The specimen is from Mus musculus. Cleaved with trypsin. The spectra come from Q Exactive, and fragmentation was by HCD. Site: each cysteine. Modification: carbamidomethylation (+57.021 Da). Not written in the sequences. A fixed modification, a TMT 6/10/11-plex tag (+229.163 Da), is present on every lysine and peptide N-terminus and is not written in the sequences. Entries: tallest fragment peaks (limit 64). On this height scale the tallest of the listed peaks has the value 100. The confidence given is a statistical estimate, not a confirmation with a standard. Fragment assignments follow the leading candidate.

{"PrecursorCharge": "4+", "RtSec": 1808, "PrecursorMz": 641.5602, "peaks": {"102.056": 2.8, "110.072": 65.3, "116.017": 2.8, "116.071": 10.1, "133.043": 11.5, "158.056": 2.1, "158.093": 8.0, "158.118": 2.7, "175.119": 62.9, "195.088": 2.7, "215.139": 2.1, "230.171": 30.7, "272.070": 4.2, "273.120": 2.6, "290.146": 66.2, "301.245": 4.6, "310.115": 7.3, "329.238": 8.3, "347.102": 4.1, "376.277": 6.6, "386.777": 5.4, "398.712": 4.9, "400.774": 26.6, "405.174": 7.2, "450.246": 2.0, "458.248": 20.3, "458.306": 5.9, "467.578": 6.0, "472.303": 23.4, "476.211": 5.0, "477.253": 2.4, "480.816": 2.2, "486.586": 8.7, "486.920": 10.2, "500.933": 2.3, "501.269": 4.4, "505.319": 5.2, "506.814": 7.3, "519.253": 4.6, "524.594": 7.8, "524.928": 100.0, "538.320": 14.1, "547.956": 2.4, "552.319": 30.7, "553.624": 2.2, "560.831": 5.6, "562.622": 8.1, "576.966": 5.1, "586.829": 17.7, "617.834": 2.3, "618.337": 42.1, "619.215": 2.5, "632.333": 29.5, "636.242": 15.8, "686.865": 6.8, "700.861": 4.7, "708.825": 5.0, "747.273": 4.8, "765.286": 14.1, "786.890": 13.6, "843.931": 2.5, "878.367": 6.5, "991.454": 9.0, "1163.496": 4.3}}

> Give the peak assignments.
- 175.119: y1 +R
- 290.146: y2 +D
- 405.174: y3 +D
- 476.211: y4 +A
- 636.242: y5 +C
- 765.286: y6 +E
- 878.367: y7 +L
- 991.454: y8 +L
- 1163.496: y10 +GD
- 329.238: b1 +V
- 400.774: b3²⁺ +NK
- 472.303: b4²⁺ +E(me)
- 552.319: b5²⁺ +C
- 632.333: b6²⁺ +C
- 700.861: b7²⁺ +H
- 467.578: b7³⁺
- 486.586: b8³⁺ +G
- 786.890: b9²⁺ +D
- 524.928: b9³⁺
- 562.622: b10³⁺ +L
- 158.093: y1-NH3
- 273.120: y2-NH3
- 619.215: y5-NH3
- 310.115: y5-NH3²⁺
- 747.273: y6-H2O
- 301.245: a1
- 195.088: HG internal
- 347.102: CAD internal
- 102.056: immonium E
- 110.072: immonium H
- 133.043: immonium C(cam)
- 230.171: intact tag
- 486.920: b8³⁺ M+1

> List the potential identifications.
VNKE(me)CCHGDLLECADDR
P(correct): 90%

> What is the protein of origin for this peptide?
Albumin (Alb, P07724), residues 265 to 281.

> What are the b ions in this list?
b1, b3, b4, b5, b6, b7, b8, b9 and b10.

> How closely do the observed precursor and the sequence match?
That is an error of +3.4 ppm, since the calculated m/z is 641.5580.